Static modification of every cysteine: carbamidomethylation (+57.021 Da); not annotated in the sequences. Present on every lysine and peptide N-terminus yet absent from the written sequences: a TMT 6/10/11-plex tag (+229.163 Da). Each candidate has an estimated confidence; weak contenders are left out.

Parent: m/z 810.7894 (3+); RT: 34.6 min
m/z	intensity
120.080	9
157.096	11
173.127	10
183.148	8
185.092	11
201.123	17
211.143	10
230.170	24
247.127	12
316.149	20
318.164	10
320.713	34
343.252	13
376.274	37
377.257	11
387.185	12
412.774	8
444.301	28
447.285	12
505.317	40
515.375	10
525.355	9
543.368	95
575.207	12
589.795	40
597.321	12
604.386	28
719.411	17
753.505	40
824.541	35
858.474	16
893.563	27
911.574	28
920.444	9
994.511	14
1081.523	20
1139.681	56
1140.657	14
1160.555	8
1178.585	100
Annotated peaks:
  376.274 y1
  505.317 y2
  604.386 y3
  719.411 y4
  1081.523 y7
  1178.585 y8
  589.795 y8^2
  343.252 b1
  444.301 b2
  543.368 b3
  753.505 b5
  824.541 b6
  911.574 b7
  1139.681 b9
  920.444 y5-17
  525.355 b3-18
  893.563 b7-18
  515.375 a3
  157.096 internal-PS-28
  173.127 internal-TV-28
  183.148 internal-PI-28
  185.092 internal-PS
  201.123 internal-TV
  211.143 internal-PI
  316.149 internal-SID
  387.185 internal-ASID
  575.207 internal-PSGW[Dioxidation]D
  597.321 internal-PIASID
  230.170 whole tag
Best match: ITVPIASIDIPSGW[Dioxidation]DVEK
Confidence in the match: 0.90
Modified residues: dioxidation on W14
Matched intensity: 84%
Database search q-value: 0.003
Source protein: NAD(P)H-hydrate epimerase (APOA1BP, A0A8V1AJ89)
Taxon: Gallus gallus

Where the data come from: Derived from Gallus gallus. Sample conditions: strain: specific-pathogen-free chicken; material: bursa of Fabricius; fraction: 5. Peptides were produced with trypsin as the protease. Instrument and fragmentation method: Q Exactive Plus, HCD.